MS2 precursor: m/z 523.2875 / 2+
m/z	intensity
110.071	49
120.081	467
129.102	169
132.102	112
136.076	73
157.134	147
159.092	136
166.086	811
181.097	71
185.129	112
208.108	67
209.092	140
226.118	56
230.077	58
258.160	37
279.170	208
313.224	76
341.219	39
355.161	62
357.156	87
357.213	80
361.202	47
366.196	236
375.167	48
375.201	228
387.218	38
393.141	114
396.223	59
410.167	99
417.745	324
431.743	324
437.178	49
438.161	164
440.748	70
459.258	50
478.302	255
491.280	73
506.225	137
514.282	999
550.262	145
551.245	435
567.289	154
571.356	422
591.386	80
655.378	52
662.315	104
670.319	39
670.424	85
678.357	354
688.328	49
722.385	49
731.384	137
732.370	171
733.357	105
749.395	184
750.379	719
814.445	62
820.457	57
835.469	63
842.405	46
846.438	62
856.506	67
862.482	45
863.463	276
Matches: {"QPDNIKALF": "almost certain, 99%"}
Calculated monoisotopic mass: 1044.5604 Da
Mass error: +0.0 ppm
Matched intensity: 64%
Cleavages seen: 6 of 8
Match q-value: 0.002
Source protein: Peptidyl-prolyl cis-trans isomerase FKBP8 (FKBP8, Q14318)
Peak assignments:
110.071	49	?
120.081	467	imm F
129.102	169	?
132.102	112	?
136.076	73	?
157.134	147	internal AL-28
159.092	136	?
166.086	811	y1
181.097	71	?
185.129	112	internal AL
208.108	67	b2-18
209.092	140	b2-17
226.118	56	b2
230.077	58	internal DN
258.160	37	?
279.170	208	y2
313.224	76	internal IKA
341.219	39	?
355.161	62	?
357.156	87	?
357.213	80	?
361.202	47	?
366.196	236	?
375.167	48	?
375.201	228	b7-18(2+)
387.218	38	?
393.141	114	?
396.223	59	?
410.167	99	?
417.745	324	?
431.743	324	b8-18(2+)
437.178	49	b4-18
438.161	164	b4-17
440.748	70	b8(2+)
459.258	50	y8(2+)
478.302	255	y4
491.280	73	?
506.225	137	?
514.282	999	precursor-18(2+)
550.262	145	b5-18
551.245	435	b5-17
567.289	154	?
571.356	422	?
591.386	80	y5
655.378	52	?
662.315	104	?
670.319	39	?
670.424	85	?
678.357	354	b6-18
688.328	49	?
722.385	49	?
731.384	137	?
732.370	171	?
733.357	105	?
749.395	184	b7-18
750.379	719	b7-17
814.445	62	?
820.457	57	y7
835.469	63	?
842.405	46	?
846.438	62	?
856.506	67	?
862.482	45	b8-18
863.463	276	b8-17

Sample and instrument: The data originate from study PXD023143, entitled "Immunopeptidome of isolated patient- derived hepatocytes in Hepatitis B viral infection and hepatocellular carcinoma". Taxonomy: Homo sapiens. Sample conditions: extract: HLA-I bound peptides (immunoprecipitation). Enzyme: none (no digestion step). Spectra were acquired by HCD fragmentation; the instrument was Orbitrap Fusion Lumos.